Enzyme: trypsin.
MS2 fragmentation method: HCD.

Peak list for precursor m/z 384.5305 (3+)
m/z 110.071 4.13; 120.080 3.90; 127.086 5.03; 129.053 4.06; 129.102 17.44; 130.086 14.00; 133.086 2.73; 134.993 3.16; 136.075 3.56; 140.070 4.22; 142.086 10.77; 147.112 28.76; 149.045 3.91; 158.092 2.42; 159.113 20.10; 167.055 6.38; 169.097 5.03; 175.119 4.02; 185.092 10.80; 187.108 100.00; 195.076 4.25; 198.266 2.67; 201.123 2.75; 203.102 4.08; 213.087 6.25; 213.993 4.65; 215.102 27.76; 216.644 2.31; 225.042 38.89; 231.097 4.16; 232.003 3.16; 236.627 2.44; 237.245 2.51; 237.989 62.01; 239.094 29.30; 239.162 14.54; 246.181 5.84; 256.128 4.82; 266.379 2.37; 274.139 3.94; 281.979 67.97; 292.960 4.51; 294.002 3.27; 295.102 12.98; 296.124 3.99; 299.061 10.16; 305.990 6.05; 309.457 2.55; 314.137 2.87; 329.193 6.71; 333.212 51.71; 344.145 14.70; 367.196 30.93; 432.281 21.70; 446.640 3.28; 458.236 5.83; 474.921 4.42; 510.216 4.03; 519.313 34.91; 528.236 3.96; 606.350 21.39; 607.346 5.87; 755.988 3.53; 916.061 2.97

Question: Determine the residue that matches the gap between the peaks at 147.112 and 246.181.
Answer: Gap: 99.069 | Match: valine (V) | Residue mass: 99.068

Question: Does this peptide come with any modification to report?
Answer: No.

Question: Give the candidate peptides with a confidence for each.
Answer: DVETTSSVSVK 0.99

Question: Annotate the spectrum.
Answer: y1 147.11; y2 246.18; y3 333.21; y4 432.28; y4²⁺ 216.64; y5 519.31; y6 606.35; b2 215.10; b3 344.15; y1-H2O 129.10; y1-NH3 130.09; a2 187.11; int. TT-H2O 185.09; int. TT 203.10; int. ET-H2O 213.09; int. ET 231.10; int. SSV-H2O 256.13; int. SSV 274.14